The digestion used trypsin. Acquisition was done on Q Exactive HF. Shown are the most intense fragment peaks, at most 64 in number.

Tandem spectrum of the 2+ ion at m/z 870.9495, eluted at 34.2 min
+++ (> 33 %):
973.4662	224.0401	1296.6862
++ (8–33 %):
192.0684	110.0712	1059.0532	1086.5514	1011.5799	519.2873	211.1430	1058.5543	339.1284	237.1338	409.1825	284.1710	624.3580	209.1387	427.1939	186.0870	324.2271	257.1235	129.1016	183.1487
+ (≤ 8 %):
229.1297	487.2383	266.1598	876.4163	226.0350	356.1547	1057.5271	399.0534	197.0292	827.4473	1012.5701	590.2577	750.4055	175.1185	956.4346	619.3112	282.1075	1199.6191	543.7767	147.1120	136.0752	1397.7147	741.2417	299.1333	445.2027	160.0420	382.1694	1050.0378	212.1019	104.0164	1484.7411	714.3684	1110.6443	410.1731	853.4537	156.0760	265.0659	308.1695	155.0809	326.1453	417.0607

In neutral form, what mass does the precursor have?
1739.884 Da; that is (m/z − 1.00728) times 2.

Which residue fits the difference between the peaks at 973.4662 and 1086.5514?
Observed difference: 113.0852. Matching residue: leucine or isoleucine (L/I). Residue mass: 113.0841.

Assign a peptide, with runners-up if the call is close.
- GAGASTPILPGGQDSSLGR	0.99

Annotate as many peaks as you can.
- y1, 175.1185
- y5, 519.2873
- y9, 876.4163
- y10, 973.4662
- y10++, 487.2383
- y11, 1086.5514
- y11++, 543.7767
- y13, 1296.6862
- b3, 186.0870
- b4, 257.1235
- b6, 445.2027
- y10-NH3, 956.4346
- b5-H2O, 326.1453
- b6-H2O, 427.1939
- b9-H2O, 750.4055
- a4, 229.1297
- int PG, 155.0809
- int PI-CO, 183.1487
- int PI, 211.1430
- int PGG, 212.1019
- int PIL, 324.2271

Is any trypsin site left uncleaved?
Zero missed sites.

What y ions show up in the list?
y1, y5, y9, y10, y11 and y13.